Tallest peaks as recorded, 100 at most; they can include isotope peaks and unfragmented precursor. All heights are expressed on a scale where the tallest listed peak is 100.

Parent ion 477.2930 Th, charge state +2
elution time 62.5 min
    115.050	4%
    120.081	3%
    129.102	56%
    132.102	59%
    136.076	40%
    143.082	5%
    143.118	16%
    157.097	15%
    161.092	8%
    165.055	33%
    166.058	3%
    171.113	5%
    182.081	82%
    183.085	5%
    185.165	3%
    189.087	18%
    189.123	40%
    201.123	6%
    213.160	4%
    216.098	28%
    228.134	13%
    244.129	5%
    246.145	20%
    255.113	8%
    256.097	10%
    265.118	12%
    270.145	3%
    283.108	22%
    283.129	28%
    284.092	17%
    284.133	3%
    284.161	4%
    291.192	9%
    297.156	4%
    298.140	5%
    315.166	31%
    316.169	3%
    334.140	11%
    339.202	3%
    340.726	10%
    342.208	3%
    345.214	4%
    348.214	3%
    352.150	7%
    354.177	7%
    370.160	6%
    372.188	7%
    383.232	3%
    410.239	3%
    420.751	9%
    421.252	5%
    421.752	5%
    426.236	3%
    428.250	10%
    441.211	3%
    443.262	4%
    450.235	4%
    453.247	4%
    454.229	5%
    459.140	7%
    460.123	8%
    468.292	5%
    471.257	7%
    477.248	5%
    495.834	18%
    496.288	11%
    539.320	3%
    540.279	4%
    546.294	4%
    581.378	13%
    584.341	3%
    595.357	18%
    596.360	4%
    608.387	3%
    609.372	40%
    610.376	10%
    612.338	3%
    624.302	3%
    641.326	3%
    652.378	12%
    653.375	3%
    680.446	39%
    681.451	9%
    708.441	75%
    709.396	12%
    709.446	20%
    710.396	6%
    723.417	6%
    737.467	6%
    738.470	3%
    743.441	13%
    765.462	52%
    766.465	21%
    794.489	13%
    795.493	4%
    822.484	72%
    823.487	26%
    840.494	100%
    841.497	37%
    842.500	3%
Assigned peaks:
y1 +L	132.102
y2 +G	189.123
y3 +G	246.145
y4 +V	345.214
y7 +REL	743.441
y8 +P	840.494
y8 2+	420.751
b4	496.288
b5 +L	609.372
b6 +V	708.441
b7 +G	765.462
b7 2+	383.232
b8 +G	822.484
y2-H2O	171.113
y3-H2O	228.134
a5	581.378
a6	680.446
a7	737.467
a8	794.489
parent-H2O 2+	468.292
internal PRELV	595.357
internal PRELVG	652.378
y8 2+ isotope	421.252
y8 2+ 2nd isotope	421.752
internal PRELV isotope	596.360
b5 isotope	610.376
a6 isotope	681.451
b6 isotope	709.446
a7 isotope	738.470
b7 isotope	766.465
a8 isotope	795.493
b8 isotope	823.487
y8 isotope	841.497
y8 2nd isotope	842.500
Leading candidate: IPRELVGGL - firm, 99%
Mods: none
Cleavages seen: 7 of 8
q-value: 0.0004
Organism: Homo sapiens
Stretches of unproven order: R3-E4

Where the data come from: Organism: Homo sapiens. The study maps HLA class I peptides presented by primary hepatocytes isolated from liver tissue of patients with HBV infection and/or hepatocellular carcinoma, to find HBV-derived and tumour-associated antigen peptides for immunotherapy. Hepatocytes from tumour-free and tumour tissues were isolated without perfusion, HLA-I complexes were immunoprecipitated, and the eluted peptides were identified by LC-MS/MS. Conditions of this sample: extract: HLA-I bound peptides (immunoprecipitation). The peptides under study were measured in the absence of a protease digestion step. Spectra were recorded on Orbitrap Fusion Lumos using HCD fragmentation.